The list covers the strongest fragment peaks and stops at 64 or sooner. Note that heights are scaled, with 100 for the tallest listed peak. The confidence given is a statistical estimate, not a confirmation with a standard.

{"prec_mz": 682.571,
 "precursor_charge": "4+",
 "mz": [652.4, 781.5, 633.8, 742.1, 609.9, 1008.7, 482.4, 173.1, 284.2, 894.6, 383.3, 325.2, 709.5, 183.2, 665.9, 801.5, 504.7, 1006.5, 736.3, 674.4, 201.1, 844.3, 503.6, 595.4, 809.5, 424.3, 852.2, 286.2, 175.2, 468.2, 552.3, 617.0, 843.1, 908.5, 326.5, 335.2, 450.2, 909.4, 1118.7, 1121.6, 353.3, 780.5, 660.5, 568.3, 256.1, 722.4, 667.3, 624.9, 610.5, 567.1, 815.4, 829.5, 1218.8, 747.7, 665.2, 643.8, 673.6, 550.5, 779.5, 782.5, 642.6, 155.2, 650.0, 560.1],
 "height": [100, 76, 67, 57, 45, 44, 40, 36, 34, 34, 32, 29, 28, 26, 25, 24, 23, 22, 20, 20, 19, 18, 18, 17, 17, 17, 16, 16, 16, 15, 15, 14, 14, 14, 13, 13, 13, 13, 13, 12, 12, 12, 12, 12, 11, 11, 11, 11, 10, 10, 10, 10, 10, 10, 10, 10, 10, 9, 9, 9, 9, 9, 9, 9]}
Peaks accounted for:
a2: 173.1
y1: 175.2
b2-H2O: 183.2
b2: 201.1
b3-H2O: 284.2
y3: 383.3
y12^3: 450.2
y4: 482.4
y5: 595.4
y11^2: 609.9
y6: 652.4
y12^2: 674.4
y7: 781.5
y7 M+1: 782.5
y15-H2O^2 or y22^3: 843.1
y15^2: 852.2
y8: 894.6
b16-H2O^2: 908.5
y9: 1008.7
y10: 1121.6
y11: 1218.8
Assignment: EATS(ph)DPSRTPEEEPLNLEGLVAHR (confidence 0.50) / EAT(ph)SDPSRTPEEEPLNLEGLVAHR (confidence 0.25) / EATSDPSRT(ph)PEEEPLNLEGLVAHR (confidence 0.15) / EATSDPS(ph)RTPEEEPLNLEGLVAHR (confidence 0.05)
Too few site-determining ions to place the modification firmly.
Source protein: Tensin-1 (TNS1, Q9HBL0)
Protein positions: 977-1000
Taxon: Homo sapiens
Neutral mass: 2726.255 Da

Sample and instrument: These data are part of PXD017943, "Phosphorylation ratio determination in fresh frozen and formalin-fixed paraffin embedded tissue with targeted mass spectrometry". The sample was taken from Homo sapiens. The sample: material: formalin-fixed paraffin-embedded brain tissue; clinical group: glioblastoma multiforme. Tandem mass spectra were obtained on Orbitrap Fusion Lumos. Fragment m/z values are accurate only to about 0.5.